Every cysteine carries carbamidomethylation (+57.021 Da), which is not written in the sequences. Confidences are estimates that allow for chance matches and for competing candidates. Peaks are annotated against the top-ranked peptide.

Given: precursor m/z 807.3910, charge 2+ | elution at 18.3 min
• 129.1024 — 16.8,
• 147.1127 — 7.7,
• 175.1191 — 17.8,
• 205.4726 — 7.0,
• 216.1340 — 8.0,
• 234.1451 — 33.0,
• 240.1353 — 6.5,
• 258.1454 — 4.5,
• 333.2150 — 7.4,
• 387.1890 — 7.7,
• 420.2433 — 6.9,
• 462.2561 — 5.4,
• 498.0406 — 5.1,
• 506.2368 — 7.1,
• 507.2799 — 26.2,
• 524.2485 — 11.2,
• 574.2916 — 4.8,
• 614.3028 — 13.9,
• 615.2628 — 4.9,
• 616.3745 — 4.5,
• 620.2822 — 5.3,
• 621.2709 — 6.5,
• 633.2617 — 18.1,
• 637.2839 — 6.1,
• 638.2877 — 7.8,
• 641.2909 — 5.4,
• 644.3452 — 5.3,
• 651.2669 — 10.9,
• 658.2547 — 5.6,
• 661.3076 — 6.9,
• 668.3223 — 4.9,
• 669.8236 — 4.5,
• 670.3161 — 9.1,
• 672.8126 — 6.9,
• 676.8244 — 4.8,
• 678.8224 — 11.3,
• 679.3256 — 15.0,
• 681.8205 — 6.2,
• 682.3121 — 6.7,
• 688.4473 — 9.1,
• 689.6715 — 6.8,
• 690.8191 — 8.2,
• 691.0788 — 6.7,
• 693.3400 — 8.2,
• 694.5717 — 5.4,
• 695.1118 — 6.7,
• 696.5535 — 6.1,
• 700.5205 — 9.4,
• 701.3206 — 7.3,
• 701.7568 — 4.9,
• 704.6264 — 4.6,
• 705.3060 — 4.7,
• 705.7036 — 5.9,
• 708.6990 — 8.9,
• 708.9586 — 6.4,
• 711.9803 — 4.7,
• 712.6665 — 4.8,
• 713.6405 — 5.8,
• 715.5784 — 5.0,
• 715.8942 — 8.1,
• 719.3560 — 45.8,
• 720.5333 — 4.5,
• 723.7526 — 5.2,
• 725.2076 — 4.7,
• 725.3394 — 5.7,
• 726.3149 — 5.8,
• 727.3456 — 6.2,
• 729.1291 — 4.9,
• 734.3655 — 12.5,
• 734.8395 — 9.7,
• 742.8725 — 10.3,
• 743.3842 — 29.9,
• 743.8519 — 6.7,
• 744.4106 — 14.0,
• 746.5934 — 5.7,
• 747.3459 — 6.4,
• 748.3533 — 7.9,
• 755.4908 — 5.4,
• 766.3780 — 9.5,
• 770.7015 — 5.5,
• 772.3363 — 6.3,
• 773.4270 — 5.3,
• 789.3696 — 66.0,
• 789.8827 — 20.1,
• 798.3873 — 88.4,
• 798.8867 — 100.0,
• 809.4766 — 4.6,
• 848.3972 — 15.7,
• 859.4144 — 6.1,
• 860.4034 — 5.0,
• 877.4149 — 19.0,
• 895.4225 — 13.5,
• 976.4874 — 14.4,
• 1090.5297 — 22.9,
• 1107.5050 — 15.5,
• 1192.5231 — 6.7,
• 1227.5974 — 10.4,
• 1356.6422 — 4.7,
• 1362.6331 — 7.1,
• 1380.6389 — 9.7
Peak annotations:
* 147.1127 = y1
* 234.1451 = y2
* 333.2150 = y3
* 420.2433 = y4
* 507.2799 = y5
* 719.3560 = y7
* 848.3972 = y8
* 976.4874 = y9
* 1090.5297 = y10
* 1227.5974 = y11
* 614.3028 = y11 2+
* 1356.6422 = y12
* 678.8224 = y12 2+
* 742.8725 = y13 2+
* 258.1454 = b2
* 387.1890 = b3
* 524.2485 = b4
* 638.2877 = b5
* 766.3780 = b6
* 895.4225 = b7
* 1107.5050 = b9
* 641.2909 = b11 2+
* 1380.6389 = b12
* 690.8191 = b12 2+
* 129.1024 = y1-H2O
* 216.1340 = y2-H2O
* 669.8236 = y12-H2O 2+
* 670.3161 = y12-NH3 2+
* 734.3655 = y13-NH3 2+
* 240.1353 = b2-H2O
* 506.2368 = b4-H2O
* 620.2822 = b5-H2O
* 621.2709 = b5-NH3
* 877.4149 = b7-H2O
* 1362.6331 = b12-H2O
* 681.8205 = b12-H2O 2+
* 682.3121 = b12-NH3 2+
* 725.3394 = b13-H2O 2+
* 798.3873 = precursor-H2O 2+
* 798.8867 = precursor-NH3 2+
* 679.3256 = y12 2+ 13C
ID: EKEHNKEPDSSVSK [0.99]
Mods: none
Matched intensity: 57%
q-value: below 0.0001
Species: Homo sapiens
Measured neutral mass: 1612.767 Da
Residues the ladder does not order: P8-D9

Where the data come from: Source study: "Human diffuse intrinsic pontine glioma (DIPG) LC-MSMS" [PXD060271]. Sample from Homo sapiens. Digestion enzyme: trypsin. Which instrument and fragmentation? Q Exactive HF and HCD.